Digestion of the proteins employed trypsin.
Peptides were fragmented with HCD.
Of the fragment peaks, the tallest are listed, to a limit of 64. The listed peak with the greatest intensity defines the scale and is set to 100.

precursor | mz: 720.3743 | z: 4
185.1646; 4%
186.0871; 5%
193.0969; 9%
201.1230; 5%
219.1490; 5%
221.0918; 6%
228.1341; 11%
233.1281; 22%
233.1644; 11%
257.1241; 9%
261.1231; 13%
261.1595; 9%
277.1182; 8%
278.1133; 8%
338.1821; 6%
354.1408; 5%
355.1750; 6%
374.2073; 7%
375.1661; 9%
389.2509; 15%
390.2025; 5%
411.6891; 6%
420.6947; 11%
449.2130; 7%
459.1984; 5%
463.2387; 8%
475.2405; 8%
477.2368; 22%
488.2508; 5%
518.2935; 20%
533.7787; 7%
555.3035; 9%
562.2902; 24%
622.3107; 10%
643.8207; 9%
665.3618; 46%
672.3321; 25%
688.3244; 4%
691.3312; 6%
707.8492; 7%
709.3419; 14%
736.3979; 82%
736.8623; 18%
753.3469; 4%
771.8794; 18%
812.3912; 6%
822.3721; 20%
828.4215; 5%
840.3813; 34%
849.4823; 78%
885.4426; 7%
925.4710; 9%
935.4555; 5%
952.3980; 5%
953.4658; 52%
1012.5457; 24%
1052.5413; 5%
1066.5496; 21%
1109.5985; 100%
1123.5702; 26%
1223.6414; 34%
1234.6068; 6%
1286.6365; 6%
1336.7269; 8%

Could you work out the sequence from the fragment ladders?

With m/z 720.3743 and charge 4+, the precursor has a neutral mass of 2877.468 Da.

For the y series, read from the C-terminus and start from water plus a proton (19.018):
y? 389.2509: +370.2331 = a gap, left open
y? 518.2935: +129.0426 = E
y? 665.3618: +147.0683 = F
y? 736.3979: +71.0361 = A
y? 849.4823: +113.0844 = L/I
y? 1012.5457: +163.0634 = Y
y? 1109.5985: +97.0528 = P
y? 1223.6414: +114.0429 = N
y? 1336.7269: +113.0855 = L/I
The whole peptide (MH+) lies 1541.75 above the last y ion, matching a gap, left open

b-ion ladder, read starting at the N-terminus, from a single proton (1.007):
b2 201.1230: +200.1157 = a gap, perhaps L/I + S, or T + V
b3 338.1821: +137.0591 = H
b4 475.2405: +137.0584 = H
b5 622.3107: +147.0702 = F
b6 709.3419: +87.0312 = S
b7 840.3813: +131.0394 = M
b8 953.4658: +113.0845 = L/I
b9 1066.5496: +113.0838 = L/I
b10 1123.5702: +57.0206 = G
b11 1286.6365: +163.0663 = Y

b 1286.6365 plus y 1336.7269 differs from the neutral mass plus two protons by 256.12 = perhaps Q + Q

Result: [200.1157 Da]HHFSMLLGY[256.12 Da]LNPYLAFE[370.2331 Da], incomplete where a mass is shown. I and L are not distinguished.

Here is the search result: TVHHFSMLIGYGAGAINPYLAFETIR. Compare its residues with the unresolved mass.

- TV: calculated 200.116, observed 200.1157
- GAGA: calculated 256.117, observed 256.12
- TIR: calculated 370.233, observed 370.2331
Peptide mass: 2877.464 Da (calculated).

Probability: 99%
Ions assigned:
- 389.2509: y3
- 518.2935: y4
- 665.3618: y5
- 736.3979: y6
- 849.4823: y7
- 1012.5457: y8
- 1109.5985: y9
- 555.3035: y9²⁺
- 1223.6414: y10
- 1336.7269: y11
- 201.1230: b2
- 338.1821: b3
- 475.2405: b4
- 622.3107: b5
- 709.3419: b6
- 355.1750: b6²⁺
- 840.3813: b7
- 420.6947: b7²⁺
- 953.4658: b8
- 477.2368: b8²⁺
- 1066.5496: b9
- 533.7787: b9²⁺
- 1123.5702: b10
- 562.2902: b10²⁺
- 1286.6365: b11
- 643.8207: b11²⁺
- 672.3321: b12²⁺
- 707.8492: b13²⁺
- 771.8794: b15²⁺
- 828.4215: b16²⁺
- 885.4426: b17²⁺
- 691.3312: b6-H2O
- 822.3721: b7-H2O
- 411.6891: b7-H2O²⁺
- 935.4555: b8-H2O
- 812.3912: a7
- 925.4710: a8
- 186.0871: int GAG
- 193.0969: int GY-CO
- 221.0918: int GY
- 228.1341: int IN
- 233.1281: int PY-CO
- 257.1241: int GAGA
- 261.1231: int PY
- 277.1182: int FE
- 278.1133: int GYG
- 374.2073: int PYL
- 375.1661: int NPY
- 488.2508: int INPY